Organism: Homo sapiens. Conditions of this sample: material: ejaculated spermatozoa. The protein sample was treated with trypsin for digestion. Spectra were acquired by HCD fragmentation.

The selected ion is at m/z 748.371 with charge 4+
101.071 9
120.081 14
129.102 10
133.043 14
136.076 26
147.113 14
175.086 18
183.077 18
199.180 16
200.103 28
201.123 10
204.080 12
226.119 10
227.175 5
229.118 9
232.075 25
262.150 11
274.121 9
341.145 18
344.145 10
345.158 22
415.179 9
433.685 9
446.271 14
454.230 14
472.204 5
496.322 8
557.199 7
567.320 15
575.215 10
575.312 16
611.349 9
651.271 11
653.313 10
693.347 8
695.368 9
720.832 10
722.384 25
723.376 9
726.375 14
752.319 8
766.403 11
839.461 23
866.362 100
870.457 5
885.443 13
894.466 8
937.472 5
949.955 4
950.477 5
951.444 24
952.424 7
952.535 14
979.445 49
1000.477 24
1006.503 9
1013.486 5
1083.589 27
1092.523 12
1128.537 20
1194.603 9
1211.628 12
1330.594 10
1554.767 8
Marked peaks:
147.113	y1
496.322	y4
611.349	y5
726.375	y6
839.461	y7
952.535	y8
1083.589	y9
1211.628	y10
1554.767	y13
1006.503	y17(2+)
651.271	b5
752.319	b6
866.362	b7
433.685	b7(2+)
979.445	b8
1092.523	b9
129.102	y1-H2O
1194.603	y10-NH3
951.444	a8
344.145	internal IDD
345.158	internal LC(cam)A
415.179	internal AIDD
472.204	internal DDIQ
101.071	imm. Q
133.043	imm. C(cam)
136.076	imm. Y
Likeliest peptide: YRDTDTNILC(cam)AIDDIQMLLDDHVIK (very high)
Mods: carbamidomethylation on C10; Formula: C128H208N34O44S2; Calculated monoisotopic mass: 2989.4525 Da; Share of listed intensity explained: 50%; Protein match: Dynein axonemal heavy chain 3 (DNAH3, Q8TD57); Residues: 1025-1049; Neutral mass: 2989.455 Da